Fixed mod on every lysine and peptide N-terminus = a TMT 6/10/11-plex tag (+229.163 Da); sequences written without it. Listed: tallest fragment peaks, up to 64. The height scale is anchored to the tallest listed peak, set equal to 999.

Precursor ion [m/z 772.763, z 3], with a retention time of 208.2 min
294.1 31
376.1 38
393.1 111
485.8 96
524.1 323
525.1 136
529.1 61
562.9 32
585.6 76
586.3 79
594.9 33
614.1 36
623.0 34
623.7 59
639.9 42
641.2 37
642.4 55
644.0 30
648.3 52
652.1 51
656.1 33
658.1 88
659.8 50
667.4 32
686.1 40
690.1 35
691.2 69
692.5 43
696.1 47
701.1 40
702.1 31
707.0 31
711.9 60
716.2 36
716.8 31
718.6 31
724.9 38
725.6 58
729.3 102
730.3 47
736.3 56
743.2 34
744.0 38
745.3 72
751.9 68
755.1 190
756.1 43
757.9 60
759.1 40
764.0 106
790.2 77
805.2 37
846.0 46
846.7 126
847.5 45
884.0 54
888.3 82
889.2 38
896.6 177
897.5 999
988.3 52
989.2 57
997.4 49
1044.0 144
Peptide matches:
* M[Oxidation]SVQPTVSLGGFEITPPVVL (prob. 85%)
Share of listed intensity explained: 16%
Bond coverage: 3 of 19
Organism: Homo sapiens
Neutral mass: 2315.267 Da
Peptide ends: one end was not made by the enzyme
Residues whose order the peaks leave open: M1-I14, P16-V18, V19-L20
Ion assignments: 524.1 -> y5, 1044.0 -> b18++, 525.1 -> y5 iso1, 846.7 -> b14++, 888.3 -> b15-H2O++

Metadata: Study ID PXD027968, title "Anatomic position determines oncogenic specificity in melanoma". The sample under study is from Homo sapiens. Sample details: strain: WM3918; material: melanoma cells; genotype: CRKL overexpression; extract: anti-V5 immunoprecipitation; multiplexed groups: V5-tagged CRKL bait (6 replicates) and untagged CRKL control (5 replicates). The digestion used trypsin. Which instrument and fragmentation? Orbitrap Fusion Lumos and CID. Fragment m/z values are accurate only to about 0.5.